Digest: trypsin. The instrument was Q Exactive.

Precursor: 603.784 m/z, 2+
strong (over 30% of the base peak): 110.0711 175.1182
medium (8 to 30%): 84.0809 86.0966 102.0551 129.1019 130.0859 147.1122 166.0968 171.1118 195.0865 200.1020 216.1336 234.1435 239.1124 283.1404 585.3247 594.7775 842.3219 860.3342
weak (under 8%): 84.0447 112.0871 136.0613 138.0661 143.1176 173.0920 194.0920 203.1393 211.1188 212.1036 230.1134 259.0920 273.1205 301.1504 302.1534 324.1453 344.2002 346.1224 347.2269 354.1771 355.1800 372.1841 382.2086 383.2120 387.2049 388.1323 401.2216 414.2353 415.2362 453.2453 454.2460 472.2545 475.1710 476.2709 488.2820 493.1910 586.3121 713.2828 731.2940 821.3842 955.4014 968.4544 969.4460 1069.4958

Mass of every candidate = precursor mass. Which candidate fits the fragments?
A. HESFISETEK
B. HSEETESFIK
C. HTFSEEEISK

Option C, HTFSEEEISK. Counting the matched b and y ions gives 2 for A, 3 for B and 10 for C.

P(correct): 0.99
What each peak is: 84.0447 immonium E-H2O, 84.0809 immonium K-NH3, 86.0966 immonium L/I, 102.0551 immonium E, 110.0711 immonium H, 129.1019 y1-H2O, 130.0859 y1-NH3, 147.1122 y1, 211.1188 a2, 216.1336 y2-H2O, 234.1435 y2, 239.1124 b2, 259.0920 int EE, 346.1224 int SEE, 347.2269 y3, 388.1323 int EEE, 476.2709 y4, 493.1910 int FSEE, 594.7775 prec-H2O²⁺, 713.2828 b6-H2O, 731.2940 b6, 821.3842 y7, 842.3219 b7-H2O, 860.3342 b7, 955.4014 b8-H2O, 968.4544 y8, 1069.4958 y9